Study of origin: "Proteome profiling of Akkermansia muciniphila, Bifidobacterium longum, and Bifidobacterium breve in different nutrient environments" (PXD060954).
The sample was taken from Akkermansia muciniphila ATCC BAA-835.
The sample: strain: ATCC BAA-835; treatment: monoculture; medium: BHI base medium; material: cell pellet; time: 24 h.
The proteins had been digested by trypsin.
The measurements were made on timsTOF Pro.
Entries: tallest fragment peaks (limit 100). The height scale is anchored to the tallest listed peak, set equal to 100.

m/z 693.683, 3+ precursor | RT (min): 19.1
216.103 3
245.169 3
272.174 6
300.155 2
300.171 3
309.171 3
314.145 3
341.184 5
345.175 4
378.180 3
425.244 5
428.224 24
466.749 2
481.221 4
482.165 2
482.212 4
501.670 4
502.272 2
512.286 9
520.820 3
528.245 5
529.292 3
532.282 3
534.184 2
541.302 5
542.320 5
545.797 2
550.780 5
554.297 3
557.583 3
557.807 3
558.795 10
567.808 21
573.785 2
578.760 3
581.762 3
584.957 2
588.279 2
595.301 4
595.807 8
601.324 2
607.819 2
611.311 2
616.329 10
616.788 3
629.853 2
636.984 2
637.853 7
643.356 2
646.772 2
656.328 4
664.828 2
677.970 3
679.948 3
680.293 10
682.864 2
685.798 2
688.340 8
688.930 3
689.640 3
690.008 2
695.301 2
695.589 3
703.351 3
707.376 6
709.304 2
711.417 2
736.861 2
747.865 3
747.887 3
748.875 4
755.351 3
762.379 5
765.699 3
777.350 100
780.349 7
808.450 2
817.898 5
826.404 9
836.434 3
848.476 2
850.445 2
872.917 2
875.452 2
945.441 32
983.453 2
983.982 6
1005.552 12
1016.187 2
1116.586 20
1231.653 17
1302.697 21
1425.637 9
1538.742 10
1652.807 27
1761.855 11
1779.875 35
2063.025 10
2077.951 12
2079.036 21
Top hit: LWQILGHASQPAPGDDFAR (almost certain)
Modified residues: none
Formula: C94H139N27O27
Bond coverage: 10 of 18
Protein match: Uncharacterized protein (Amuc_1021, B2UQW2)
Organism: Akkermansia muciniphila
Neutral mass: 2078.027 Da
Stretches of unproven order: L1-W2, A8-Q10, G14-R19
Annotation: 680.29 (y6); 777.35 (y7); 945.44 (y9); 1425.64 (y14); 1538.74 (y15); 826.40 (y16++); 1779.88 (y17); 300.17 (b2); 428.22 (b3); 711.42 (b6); 848.48 (b7); 567.81 (b10++); 1231.65 (b11); 616.33 (b11++); 1302.70 (b12); 528.25 (y10-H2O++); 817.90 (y16-NH3++); 1761.86 (y17-H2O); 1116.59 (b10-H2O); 558.80 (b10-H2O++); 607.82 (b11-NH3++); 272.17 (a2); 2079.04 (precursor)